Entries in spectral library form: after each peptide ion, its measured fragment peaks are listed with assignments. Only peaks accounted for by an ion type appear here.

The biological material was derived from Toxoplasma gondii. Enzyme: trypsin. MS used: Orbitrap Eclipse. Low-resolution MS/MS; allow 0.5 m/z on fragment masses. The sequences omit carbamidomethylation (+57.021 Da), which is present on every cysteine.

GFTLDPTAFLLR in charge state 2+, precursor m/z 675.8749
	120.1=29 (imm F)
	175.1=10 (y1)
	177.1=13 (a2)
	187.2=14 (b2-H2O)
	205.1=14 (b2)
	288.2=23 (b3-H2O or y2)
	306.2=21 (b3)
	516.3=12 (b5-H2O)
	619.5=10 (y5)
	631.4=11 (b6)
	817.6=100 (y7)
	818.6=40 (y7 13C)
	932.6=38 (y8)
	933.6=14 (y8 13C)
	1045.7=13 (y9)
Confidence: 0.99

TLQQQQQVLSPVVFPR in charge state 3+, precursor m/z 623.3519
	120.1=84 (imm F)
	357.9=64 (y6++)
	419.3=46 (y3)
	518.5=54 (y4)
	571.5=53 (y10++)
	599.3=31 (b5)
	714.5=100 (y6)
	725.4=41 (b13++)
	801.5=86 (y7)
	802.6=52 (y7 13C)
	838.4=30 (b7-NH3 or b15-H2O++)
	855.6=37 (b7)
	914.7=84 (y8)
	915.7=51 (y8 13C)
Confidence: 0.99